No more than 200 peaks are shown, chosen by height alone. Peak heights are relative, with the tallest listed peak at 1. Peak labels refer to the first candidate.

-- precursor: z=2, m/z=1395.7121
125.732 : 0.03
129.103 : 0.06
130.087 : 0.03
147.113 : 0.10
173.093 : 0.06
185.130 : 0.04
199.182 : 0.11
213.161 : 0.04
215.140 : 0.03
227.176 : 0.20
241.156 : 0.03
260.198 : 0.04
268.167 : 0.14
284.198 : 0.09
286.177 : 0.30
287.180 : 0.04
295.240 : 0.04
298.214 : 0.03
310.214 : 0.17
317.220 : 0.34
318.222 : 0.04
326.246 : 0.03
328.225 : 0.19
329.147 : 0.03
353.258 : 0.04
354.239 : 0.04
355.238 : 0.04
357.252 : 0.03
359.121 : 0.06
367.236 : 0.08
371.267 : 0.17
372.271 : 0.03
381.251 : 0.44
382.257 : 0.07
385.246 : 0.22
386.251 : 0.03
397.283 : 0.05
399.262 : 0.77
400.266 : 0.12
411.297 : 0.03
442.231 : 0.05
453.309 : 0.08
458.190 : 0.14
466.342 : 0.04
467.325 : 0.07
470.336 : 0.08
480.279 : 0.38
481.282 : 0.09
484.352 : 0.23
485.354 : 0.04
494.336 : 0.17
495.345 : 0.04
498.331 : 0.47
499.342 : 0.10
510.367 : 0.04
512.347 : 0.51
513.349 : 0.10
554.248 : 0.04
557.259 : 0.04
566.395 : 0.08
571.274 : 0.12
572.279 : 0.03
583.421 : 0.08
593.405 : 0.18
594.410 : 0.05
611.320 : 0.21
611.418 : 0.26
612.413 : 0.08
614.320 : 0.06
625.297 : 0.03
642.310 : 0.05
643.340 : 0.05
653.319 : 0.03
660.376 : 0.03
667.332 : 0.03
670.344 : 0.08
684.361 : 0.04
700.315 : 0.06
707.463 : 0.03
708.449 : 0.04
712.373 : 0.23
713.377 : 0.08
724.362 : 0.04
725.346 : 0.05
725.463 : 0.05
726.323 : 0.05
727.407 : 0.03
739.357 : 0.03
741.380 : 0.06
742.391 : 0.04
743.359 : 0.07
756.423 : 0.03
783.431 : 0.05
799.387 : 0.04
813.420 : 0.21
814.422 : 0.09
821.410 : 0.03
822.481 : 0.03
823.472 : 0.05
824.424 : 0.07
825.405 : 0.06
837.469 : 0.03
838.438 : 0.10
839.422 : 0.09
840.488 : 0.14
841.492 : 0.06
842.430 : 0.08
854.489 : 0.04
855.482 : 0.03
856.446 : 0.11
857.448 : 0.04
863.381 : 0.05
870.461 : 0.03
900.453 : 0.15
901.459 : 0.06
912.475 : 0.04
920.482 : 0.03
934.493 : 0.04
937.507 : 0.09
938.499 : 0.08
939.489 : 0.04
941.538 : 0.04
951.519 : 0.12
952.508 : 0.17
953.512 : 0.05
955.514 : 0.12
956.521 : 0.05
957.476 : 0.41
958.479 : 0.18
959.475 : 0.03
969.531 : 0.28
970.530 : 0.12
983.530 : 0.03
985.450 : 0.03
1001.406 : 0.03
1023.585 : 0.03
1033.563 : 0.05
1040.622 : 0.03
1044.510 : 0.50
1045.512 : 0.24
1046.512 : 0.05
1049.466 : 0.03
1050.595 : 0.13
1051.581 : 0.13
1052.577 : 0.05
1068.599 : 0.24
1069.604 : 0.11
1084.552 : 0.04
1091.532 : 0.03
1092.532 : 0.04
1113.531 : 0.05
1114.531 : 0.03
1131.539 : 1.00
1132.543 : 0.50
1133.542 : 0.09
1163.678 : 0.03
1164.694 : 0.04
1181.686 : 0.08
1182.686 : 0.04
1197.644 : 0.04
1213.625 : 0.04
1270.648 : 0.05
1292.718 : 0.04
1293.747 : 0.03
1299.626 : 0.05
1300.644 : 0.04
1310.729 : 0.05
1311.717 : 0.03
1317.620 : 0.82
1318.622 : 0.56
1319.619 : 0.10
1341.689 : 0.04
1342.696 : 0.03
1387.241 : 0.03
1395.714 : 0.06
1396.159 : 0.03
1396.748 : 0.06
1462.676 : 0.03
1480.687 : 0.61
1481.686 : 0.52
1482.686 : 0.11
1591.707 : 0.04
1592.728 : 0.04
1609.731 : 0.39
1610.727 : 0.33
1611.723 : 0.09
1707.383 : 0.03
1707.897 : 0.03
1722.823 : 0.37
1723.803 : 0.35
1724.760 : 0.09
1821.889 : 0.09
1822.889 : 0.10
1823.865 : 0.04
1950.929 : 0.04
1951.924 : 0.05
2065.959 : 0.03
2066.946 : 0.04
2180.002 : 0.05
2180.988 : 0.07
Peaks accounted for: 147.113 y1+ +K | 260.198 y2+ +L | 317.220 y3+ +G | 611.320 y5+ +MY | 712.373 y6+ +T | 813.420 y7+ +T | 900.453 y8+ +S | 957.476 y9+ +G | 1044.510 y10+ +S | 1131.539 y11+ +S | 1317.620 y12+ +W | 1480.687 y13+ +Y | 1609.731 y14+ +E | 1722.823 y15+ +L | 1821.889 y16+ +V | 1950.929 y17+ +E | 2065.959 y18+ +D | 2180.002 y19+ +N | 227.176 b2+ +IL | 328.225 b3+ +T | 399.262 b4+ +A | 512.347 b5+ +L | 611.418 b6+ +V | 725.463 b7+ +N | 840.488 b8+ +D | 969.531 b9+ +E | 1068.599 b10+ +V | 1181.686 b11+ +L | 1310.729 b12+ +E | 129.103 y1-H2O+ | 130.087 y1-NH3+ | 1113.531 y11-H2O+ | 1462.676 y13-H2O+ | 1591.707 y14-H2O+ | 310.214 b3-H2O+ | 381.251 b4-H2O+ | 494.336 b5-H2O+ | 593.405 b6-H2O+ | 822.481 b8-H2O+ | 951.519 b9-H2O+ | 952.508 b9-NH3+ | 1050.595 b10-H2O+ | 1051.581 b10-NH3+ | 1163.678 b11-H2O+ | 1292.718 b12-H2O+ | 199.182 a2+ | 371.267 a4+ | 484.352 a5+ | 583.421 a6+ | 941.538 a9+ | 1395.714 parent++ | 173.093 internal-TA | 185.130 internal-AL | 213.161 internal-LV | 215.140 internal-LT | 268.167 internal-LTA-H2O | 284.198 internal-ALV | 286.177 internal-LTA | 329.147 internal-VND | 359.121 internal-NDE | 385.246 internal-TALV | 442.231 internal-LVND | 458.190 internal-VNDE | 287.180 internal-LTA iso1 | 318.222 y3+ iso1 | 372.271 a4+ iso1 | 382.257 b4-H2O+ iso1 | 386.251 internal-TALV iso1 | 400.266 b4+ iso1 | 485.354 a5+ iso1 | 513.349 b5+ iso1 | 594.410 b6-H2O+ iso1 | 713.377 y6+ iso1 | 814.422 y7+ iso1 | 841.492 b8+ iso1 | 901.459 y8+ iso1 | 953.512 b9-NH3+ iso1 | 958.479 y9+ iso1 | 959.475 y9+ iso2 | 970.530 b9+ iso1 | 1045.512 y10+ iso1 | 1046.512 y10+ iso2 | 1052.577 b10-NH3+ iso1 | 1069.604 b10+ iso1 | 1114.531 y11-H2O+ iso1 | 1132.543 y11+ iso1 | 1133.542 y11+ iso2 | 1182.686 b11+ iso1 | 1318.622 y12+ iso1 | 1319.619 y12+ iso2 | 1481.686 y13+ iso1 | 1482.686 y13+ iso2 | 1610.727 y14+ iso1 | 1611.723 y14+ iso2 | 1822.889 y16+ iso1 | 1951.924 y17+ iso1 | 2066.946 y18+ iso1 | 2180.988 y19+ iso1
Putative peptide: ILTALVNDEVLEYWSSGSTTMYGLK
Confidence: 99%
Modifications: none
Calculated mass: 2789.3833 Da
Precursor mass error: +9.4 ppm
Bond coverage: 22 of 24
Precursor neutral mass: 2789.410 Da
Order not fixed by the main ion series: M21-Y22

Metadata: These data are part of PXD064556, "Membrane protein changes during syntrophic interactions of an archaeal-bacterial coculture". Species in the dataset: Nitratidesulfovibrio vulgaris str. Hildenborough and Methanococcus maripaludis S2. Sample details: material: whole cells; medium: CCMA medium, anaerobic, 37 °C; time: stationary phase. Digestion of the proteins employed trypsin. Which instrument and fragmentation? Orbitrap Exploris 480 and HCD.